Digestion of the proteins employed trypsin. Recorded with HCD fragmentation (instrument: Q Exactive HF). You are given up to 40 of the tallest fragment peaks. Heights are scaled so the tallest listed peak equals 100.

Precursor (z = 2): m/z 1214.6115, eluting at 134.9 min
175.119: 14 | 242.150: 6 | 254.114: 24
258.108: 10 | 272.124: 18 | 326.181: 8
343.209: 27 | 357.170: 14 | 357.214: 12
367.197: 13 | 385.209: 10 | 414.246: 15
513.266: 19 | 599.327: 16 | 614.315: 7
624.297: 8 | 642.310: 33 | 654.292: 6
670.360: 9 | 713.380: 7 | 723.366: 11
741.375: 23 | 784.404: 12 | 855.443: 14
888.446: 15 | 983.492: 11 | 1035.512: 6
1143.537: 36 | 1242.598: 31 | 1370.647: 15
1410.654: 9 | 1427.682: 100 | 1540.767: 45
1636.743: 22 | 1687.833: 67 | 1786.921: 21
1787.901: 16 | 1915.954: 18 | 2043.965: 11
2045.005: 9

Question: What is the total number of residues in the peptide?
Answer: A total of 23 residues.

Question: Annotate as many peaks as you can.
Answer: y1+ 175.119; int IQ 242.150; b3-H2O+ 254.114; int QE 258.108; b3+ 272.124; y3-NH3+ 326.181; y3+ 343.209; a4+ 357.214; b4-H2O+ 367.197; b4+ 385.209; y4+ 414.246; b5+ 513.266; y6+ 599.327; a6+ 614.315; b6-H2O+ 624.297; b6+ 642.310; y7+ 670.360; a7+ 713.380; b7-H2O+ 723.366; b7+ 741.375; y8+ 784.404; y9+ 855.443; b8+ 888.446; y10+ 983.492; y11+ 1143.537; y12+ 1242.598; y13+ 1370.647; y14-NH3+ 1410.654; y14+ 1427.682; y15+ 1540.767; y16+ 1687.833; y18+ 1915.954

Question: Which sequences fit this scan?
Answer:
1) PSSIQEVFLGQVC(cam)QANAGQAPAR, probability 0.99

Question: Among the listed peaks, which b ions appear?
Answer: b3, b4, b5, b6, b7 and b8.

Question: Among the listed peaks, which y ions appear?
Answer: y1, y3, y4, y6, y7, y8, y9, y10, y11, y12, y13, y14, y15, y16 and y18.